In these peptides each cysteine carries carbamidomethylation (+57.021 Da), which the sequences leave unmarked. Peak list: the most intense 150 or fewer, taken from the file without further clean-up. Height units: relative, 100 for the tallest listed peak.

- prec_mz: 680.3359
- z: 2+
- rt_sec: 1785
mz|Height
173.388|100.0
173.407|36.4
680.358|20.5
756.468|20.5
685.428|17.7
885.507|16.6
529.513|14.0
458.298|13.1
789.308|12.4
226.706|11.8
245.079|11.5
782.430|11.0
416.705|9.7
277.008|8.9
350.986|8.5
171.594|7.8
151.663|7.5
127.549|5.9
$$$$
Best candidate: DETEEAGGLPTIK [strong]
Mods: none; Molecular formula: C57H94N14O24; Precursor mass error: +0.5 ppm; Share of listed intensity explained: 27%; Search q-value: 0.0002; Source protein: DNA-directed RNA polymerase subunit beta (rpoB, A0A0D8FWV3); Protein positions: 972-984; Measured neutral mass: 1358.657 Da; Cleavage: one end was not made by the enzyme; Residues whose order the peaks leave open: D1-E2, T3-E4, P10-K13
Ions assigned:
245.079 → b2
458.298 → y4
685.428 → y7
756.468 → y8
789.308 → b8
885.507 → y9

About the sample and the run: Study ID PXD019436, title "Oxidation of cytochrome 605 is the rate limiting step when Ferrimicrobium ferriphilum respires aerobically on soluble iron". Organism of origin: Ferrimicrobium acidiphilum DSM 19497. The sample: run type: fraction series; strain: DSM 19497; material: cells; fraction: basic reverse phase fraction 03. enzyme=trypsin. Instrument: Orbitrap Fusion (fragmentation by HCD).